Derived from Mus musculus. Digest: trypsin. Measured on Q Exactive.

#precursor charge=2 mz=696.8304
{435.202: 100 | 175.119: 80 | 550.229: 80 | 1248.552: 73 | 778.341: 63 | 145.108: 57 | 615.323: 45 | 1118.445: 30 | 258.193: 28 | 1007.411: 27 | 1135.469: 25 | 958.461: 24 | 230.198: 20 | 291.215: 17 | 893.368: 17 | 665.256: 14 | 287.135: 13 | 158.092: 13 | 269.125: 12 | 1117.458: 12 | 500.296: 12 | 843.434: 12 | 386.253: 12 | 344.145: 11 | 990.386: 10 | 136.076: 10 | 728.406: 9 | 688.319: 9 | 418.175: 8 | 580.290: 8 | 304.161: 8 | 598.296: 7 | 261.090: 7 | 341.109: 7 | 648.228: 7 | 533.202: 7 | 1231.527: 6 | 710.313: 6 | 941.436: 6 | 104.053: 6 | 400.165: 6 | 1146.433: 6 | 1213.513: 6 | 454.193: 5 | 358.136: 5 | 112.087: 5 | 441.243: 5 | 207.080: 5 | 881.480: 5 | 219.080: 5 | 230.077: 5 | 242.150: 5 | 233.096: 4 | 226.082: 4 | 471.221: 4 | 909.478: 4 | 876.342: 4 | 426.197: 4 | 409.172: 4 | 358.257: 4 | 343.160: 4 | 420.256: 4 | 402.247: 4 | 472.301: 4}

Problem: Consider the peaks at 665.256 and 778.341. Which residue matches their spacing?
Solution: Here the gap is 113.085, a match for leucine or isoleucine (L/I) with its residue mass of 113.084.

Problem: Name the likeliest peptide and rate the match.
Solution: (itraq4)-LQNDLDDMER
Posterior probability: 99%

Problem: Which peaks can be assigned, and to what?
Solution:
435.20 → y_3
175.12 → y_1
550.23 → y_4
778.34 → y_6
145.11 → whole tag
615.32 → b_4
1118.45 → y_9-NH3
258.19 → b_1
1007.41 → y_8
1135.47 → y_9
958.46 → b_7
230.20 → a_1
893.37 → y_7
665.26 → y_5
287.14 → y_2-NH3
158.09 → y_1-NH3
1117.46 → y_9-H2O
500.30 → b_3
843.43 → b_6
386.25 → b_2
344.15 → internal DLD
990.39 → y_8-NH3
728.41 → b_5
688.32 → parent-NH3^2+
418.18 → y_3-NH3
304.16 → y_2
598.30 → b_4-NH3
261.09 → internal ME
648.23 → y_5-NH3
533.20 → y_4-NH3
941.44 → b_7-NH3
104.05 → imm M
358.14 → internal QND
112.09 → imm R-NH3
230.08 → internal ND
233.10 → internal ME-CO
471.22 → internal QNDL
876.34 → y_7-NH3
358.26 → a_2
343.16 → internal NDL
472.30 → a_3

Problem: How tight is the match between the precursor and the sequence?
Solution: Using the theoretical m/z of 696.8309, one obtains an error of -0.7 ppm.

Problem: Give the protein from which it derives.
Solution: Coiled-coil domain-containing protein 136 (Ccdc136, Q3TVA9), residues 176 to 185.

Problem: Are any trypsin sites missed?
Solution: None present.